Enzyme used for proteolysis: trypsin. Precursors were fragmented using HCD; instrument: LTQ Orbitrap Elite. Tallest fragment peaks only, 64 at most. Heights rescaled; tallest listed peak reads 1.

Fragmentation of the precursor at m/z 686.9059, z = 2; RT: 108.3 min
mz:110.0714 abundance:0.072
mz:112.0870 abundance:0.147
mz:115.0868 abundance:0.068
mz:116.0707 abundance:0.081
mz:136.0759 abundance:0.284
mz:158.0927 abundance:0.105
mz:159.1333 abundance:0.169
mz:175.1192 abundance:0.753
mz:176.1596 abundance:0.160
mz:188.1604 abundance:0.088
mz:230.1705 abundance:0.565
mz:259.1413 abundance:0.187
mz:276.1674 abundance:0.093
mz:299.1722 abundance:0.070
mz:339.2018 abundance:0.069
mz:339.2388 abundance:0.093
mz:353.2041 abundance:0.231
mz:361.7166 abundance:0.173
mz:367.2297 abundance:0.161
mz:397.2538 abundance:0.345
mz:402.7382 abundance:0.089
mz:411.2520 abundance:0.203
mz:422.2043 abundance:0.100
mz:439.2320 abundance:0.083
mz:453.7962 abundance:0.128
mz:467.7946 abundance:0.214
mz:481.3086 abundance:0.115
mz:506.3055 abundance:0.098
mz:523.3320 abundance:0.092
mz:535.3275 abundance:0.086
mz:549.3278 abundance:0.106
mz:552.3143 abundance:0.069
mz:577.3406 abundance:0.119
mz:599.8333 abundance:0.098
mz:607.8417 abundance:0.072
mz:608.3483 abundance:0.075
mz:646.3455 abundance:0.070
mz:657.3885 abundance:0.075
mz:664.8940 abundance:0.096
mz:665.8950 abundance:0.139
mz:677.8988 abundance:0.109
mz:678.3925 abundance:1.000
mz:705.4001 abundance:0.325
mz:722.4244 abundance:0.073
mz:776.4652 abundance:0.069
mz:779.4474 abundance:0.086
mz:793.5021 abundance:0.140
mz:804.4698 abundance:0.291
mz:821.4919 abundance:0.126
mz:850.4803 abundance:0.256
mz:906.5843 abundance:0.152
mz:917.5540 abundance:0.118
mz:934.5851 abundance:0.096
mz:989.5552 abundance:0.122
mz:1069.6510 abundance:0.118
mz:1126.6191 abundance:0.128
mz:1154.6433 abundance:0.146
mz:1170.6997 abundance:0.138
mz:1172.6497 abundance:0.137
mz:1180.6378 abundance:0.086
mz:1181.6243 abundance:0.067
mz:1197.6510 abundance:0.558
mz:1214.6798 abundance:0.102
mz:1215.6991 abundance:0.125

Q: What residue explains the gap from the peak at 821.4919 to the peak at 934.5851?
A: Difference 113.0932, in line with leucine or isoleucine (L/I) (residue mass 113.0841).

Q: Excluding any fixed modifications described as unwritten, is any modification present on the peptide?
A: Yes, the peptide has a TMT 6/10/11-plex tag on the N-terminus.

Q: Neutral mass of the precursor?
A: Result 1371.797 Da; calc: (m/z − 1.00728) × 2.

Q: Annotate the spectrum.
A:
m/z 175.12: y1 +R
m/z 276.17: y2 +T
m/z 439.23: y3 +Y
m/z 552.31: y4 +I
m/z 779.45: y6 +QV
m/z 850.48: y7 +A
m/z 367.23: b1 +[TMT6plex]-H
m/z 523.33: b2 +R
m/z 722.42: b4 +AQ
m/z 361.72: b4++
m/z 821.49: b5 +V
m/z 411.25: b5++
m/z 934.59: b6 +I
m/z 467.79: b6++
m/z 549.33: b7++ +Y
m/z 158.09: y1-NH3
m/z 259.14: y2-NH3
m/z 422.20: y3-NH3
m/z 989.56: y8-NH3
m/z 506.31: b2-NH3
m/z 577.34: b3-NH3
m/z 705.40: b4-NH3
m/z 353.20: b4-NH3++
m/z 804.47: b5-NH3
m/z 402.74: b5-NH3++
m/z 917.55: b6-NH3
m/z 339.24: a1
m/z 793.50: a5
m/z 906.58: a6
m/z 677.90: precursor-H2O++
m/z 678.39: precursor-NH3++
m/z 299.17: int(AQV)
m/z 110.07: Imm-H
m/z 112.09: Imm-R-NH3
m/z 136.08: Imm-Y
m/z 230.17: whole tag

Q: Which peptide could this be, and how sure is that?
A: {"[TMT6plex]-HRAQVIYTR": "firm"}

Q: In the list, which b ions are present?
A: b1, b2, b4, b5, b6 and b7.